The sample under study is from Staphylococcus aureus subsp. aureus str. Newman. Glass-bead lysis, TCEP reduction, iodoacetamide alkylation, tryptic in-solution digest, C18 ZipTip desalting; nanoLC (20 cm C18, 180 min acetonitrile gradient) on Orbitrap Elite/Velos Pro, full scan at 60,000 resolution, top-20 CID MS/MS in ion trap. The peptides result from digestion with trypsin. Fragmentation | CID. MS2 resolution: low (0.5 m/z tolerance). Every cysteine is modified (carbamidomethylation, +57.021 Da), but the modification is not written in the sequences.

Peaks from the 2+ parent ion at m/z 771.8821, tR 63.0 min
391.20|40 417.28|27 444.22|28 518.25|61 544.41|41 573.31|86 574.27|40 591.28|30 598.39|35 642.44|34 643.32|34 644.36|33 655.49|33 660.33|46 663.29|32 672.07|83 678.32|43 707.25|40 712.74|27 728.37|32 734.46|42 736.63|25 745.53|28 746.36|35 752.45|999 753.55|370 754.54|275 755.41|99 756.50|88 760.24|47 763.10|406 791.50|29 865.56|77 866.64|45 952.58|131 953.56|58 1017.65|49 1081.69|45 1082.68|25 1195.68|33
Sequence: EAFNESIPHTIER
Probability correct: 0.50
Also possible: EAFNESIPHTLER 0.50
Peak labels, taking the likeliest candidate: [(417.28, "y3+"), (444.22, "b4-H2O+"), (518.25, "y4+"), (573.31, "b5-H2O+"), (591.28, "b5+"), (598.39, "y10++"), (655.49, "y5+"), (660.33, "b6-H2O+"), (672.07, "y11++"), (678.32, "b6+"), (734.46, "y6-H2O+"), (752.45, "y6+"), (753.55, "y6+ M+1"), (763.10, "p-H2O++"), (791.50, "b7+"), (865.56, "y7+"), (866.64, "y7+ M+1"), (952.58, "y8+"), (953.56, "y8+ M+1"), (1081.69, "y9+"), (1082.68, "y9+ M+1"), (1195.68, "y10+")]